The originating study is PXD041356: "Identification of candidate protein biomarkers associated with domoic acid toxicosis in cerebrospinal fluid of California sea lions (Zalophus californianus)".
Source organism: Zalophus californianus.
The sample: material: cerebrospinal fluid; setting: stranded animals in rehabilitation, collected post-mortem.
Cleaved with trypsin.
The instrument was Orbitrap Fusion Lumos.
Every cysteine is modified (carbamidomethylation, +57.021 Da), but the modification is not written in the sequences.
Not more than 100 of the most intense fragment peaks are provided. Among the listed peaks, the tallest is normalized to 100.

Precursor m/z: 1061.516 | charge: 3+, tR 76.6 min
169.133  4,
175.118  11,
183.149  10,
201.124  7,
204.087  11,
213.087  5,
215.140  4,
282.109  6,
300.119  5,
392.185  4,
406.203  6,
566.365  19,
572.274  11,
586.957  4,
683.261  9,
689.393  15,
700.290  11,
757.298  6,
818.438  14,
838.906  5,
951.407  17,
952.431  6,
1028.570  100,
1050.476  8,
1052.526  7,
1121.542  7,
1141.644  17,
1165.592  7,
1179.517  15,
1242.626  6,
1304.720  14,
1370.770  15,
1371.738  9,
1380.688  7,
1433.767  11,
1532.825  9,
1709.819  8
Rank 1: NGDNVEAPPVYDSYEVEYLPIEGLLSSGR
Reliability: 90%
Molecular formula: C141H212N34O50; Monoisotopic mass: 3181.5092 Da; From protein: Seizure protein 6 homolog isoform X1 (SEZ6, A0A6J2FMK9); Location: 468-496; Neutral mass: 3181.526 Da; Residues the ladder does not order: N1-A7, P8-E15, P20-I21, G23-L25, S26-G28
Ions assigned: y1 (175.12); internal LS (201.12); y4 (406.20); internal PPVYD (572.27); b7-NH3 (683.26); y7 (689.39); b7 (700.29); y8 (818.44); y10 (1028.57); y11 (1141.64); y12 (1304.72); y13 (1433.77); y14 (1532.83)